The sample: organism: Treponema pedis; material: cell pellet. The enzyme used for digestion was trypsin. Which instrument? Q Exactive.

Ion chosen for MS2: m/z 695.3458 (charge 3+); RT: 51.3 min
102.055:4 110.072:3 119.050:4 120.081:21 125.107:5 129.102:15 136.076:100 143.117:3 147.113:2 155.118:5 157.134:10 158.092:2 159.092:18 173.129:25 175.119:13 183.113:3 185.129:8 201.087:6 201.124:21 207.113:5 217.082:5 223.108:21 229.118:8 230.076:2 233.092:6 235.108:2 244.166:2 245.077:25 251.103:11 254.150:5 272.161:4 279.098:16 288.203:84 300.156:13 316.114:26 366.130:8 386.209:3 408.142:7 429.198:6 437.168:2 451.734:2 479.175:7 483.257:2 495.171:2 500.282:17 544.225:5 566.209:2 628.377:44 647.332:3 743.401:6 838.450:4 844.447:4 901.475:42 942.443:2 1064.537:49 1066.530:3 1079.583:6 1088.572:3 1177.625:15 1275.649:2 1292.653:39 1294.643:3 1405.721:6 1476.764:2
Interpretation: LSYDEAIDLYGTDKPDLR
Confidence: 0.99
Runners-up: nothing close
Mods: none | Molecular formula: C92H142N22O33 | Mass error: +2.2 ppm | Cleavages seen: 13 of 17 | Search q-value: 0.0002 | Protein match: Aspartate--tRNA(Asp/Asn) ligase (aspS, S6A155) | Residues: 278-295 | Observed mass: 2083.016 Da | Stretches of unproven order: L1-S2, Y3-E5, P15-D16
Labelled peaks: imm. Y (136.076); y2 (288.203); y9 (1064.537); y5 (628.377); y8 (901.475); y11 (1292.653); internal-DEA (316.114); internal-DE (245.077); a2 (173.129); internal-SY-CO (223.108); b2 (201.124); y4 (500.282); internal-YD (279.098); y10 (1177.625); internal-AID (300.156); y1 (175.119); internal-SY (251.103); internal-AI-CO (157.134); internal-SYD (366.130); internal-ID (229.118); internal-AI (185.129); internal-YDE (408.142); internal-YDEA (479.175); y12 (1405.721); internal-EA (201.087); internal-DEAI (429.198); y6 (743.401); internal-SY-H2O (233.092); internal-TD (217.082); y7 (844.447); imm. E (102.055); y3-NH3 (386.209); b2-H2O (183.113); y4-NH3 (483.257); internal-YGTD (437.168); y13 (1476.764); internal-SYDE (495.171); y16(2+) (942.443); y1-NH3 (158.092)